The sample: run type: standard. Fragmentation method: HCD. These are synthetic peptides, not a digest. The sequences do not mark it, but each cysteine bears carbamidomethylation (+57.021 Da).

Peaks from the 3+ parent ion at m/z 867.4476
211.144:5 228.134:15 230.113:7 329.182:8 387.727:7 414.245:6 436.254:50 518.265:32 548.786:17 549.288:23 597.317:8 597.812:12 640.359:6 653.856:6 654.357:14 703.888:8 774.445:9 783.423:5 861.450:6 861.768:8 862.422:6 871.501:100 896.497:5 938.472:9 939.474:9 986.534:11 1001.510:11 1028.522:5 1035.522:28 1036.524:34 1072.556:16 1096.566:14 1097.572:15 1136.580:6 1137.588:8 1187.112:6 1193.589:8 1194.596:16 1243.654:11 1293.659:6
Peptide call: LNTQAASNQTSQLGSIDPPSSLKSR, probable
Mods: none; Chemical formula: C107H182N34O41; Monoisotopic mass: 2599.3202 Da; Error: +0.3 ppm; Bond coverage: 8 of 24; Observed mass: 2599.321 Da; Residues the ladder does not order: L1-N2, S7-L13, G14-I16, P19-R25
Marked peaks:
mz,ion
228.13,b2
230.11,int. TQ
329.18,b3
387.73,y7++
436.25,y8++
774.45,y7
861.45,p-H2O+++
861.77,p-NH3+++
871.50,y8
986.53,y9
1001.51,y19++
1028.52,y20-NH3++
1072.56,y21++
1136.58,y22++
1187.11,y23++
1243.65,y12